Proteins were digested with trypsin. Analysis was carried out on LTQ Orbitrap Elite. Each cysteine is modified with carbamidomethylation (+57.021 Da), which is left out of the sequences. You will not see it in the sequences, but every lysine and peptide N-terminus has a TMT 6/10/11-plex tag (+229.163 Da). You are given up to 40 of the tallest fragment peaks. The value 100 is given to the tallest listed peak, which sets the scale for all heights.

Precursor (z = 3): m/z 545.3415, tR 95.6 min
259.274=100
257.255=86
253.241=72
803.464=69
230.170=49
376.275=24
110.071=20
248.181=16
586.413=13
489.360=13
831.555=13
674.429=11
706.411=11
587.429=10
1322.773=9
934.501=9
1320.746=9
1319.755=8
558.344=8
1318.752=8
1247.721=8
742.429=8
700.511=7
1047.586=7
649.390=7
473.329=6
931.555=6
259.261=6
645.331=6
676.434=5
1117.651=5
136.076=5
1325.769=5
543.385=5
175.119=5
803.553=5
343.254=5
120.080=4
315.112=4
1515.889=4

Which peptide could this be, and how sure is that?
1) KLMPGCIK | high

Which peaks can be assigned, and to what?
y1 +K at 376.275 | y2 +I at 489.360 | y3 +C at 649.390 | y4 +G at 706.411 | y5 +P at 803.464 | y6 +M at 934.501 | y7 +L at 1047.586 | b1 +K at 587.429 | b2 +L at 700.511 | b3 +M at 831.555 | a3 at 803.553 | internal PGC at 315.112 | cleaved tag at 230.170

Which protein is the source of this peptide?
Transgelin (MGAL_10B015749, A0A8B6CXE7), residues 47 to 54.

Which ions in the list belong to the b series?
b1, b2 and b3.

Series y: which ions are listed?
y1, y2, y3, y4, y5, y6 and y7.